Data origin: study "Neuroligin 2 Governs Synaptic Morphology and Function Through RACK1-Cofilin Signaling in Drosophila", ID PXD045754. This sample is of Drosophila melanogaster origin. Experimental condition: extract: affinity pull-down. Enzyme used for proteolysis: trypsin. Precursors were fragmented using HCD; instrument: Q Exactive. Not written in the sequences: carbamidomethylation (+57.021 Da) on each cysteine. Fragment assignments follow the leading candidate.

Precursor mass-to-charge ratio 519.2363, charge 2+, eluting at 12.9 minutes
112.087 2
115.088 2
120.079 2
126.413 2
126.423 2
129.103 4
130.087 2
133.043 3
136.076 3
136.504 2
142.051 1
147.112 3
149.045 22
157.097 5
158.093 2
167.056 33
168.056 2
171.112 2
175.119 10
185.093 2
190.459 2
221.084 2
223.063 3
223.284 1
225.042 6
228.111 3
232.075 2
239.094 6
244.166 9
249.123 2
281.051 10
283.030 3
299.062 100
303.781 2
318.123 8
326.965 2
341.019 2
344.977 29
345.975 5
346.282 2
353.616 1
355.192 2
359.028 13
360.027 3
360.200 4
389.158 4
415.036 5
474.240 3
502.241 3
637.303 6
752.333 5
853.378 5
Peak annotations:
R-NH3 immonium: 112.087
Y immonium: 136.076
a2+: 157.097
y1-NH3+: 158.093
y1+: 175.119
b2+: 185.093
y3+: 360.200
y4+: 474.240
y5+: 637.303
y6+: 752.333
y7+: 853.378
Peptide: SPTDYNGQR (confidence 0.90)
Modified residues: none
Elemental formula: C42H64N14O17
Mass error: +0.6 ppm
Observed mass: 1036.458 Da
Order not fixed by the main ion series: S1-P2, G7-Q8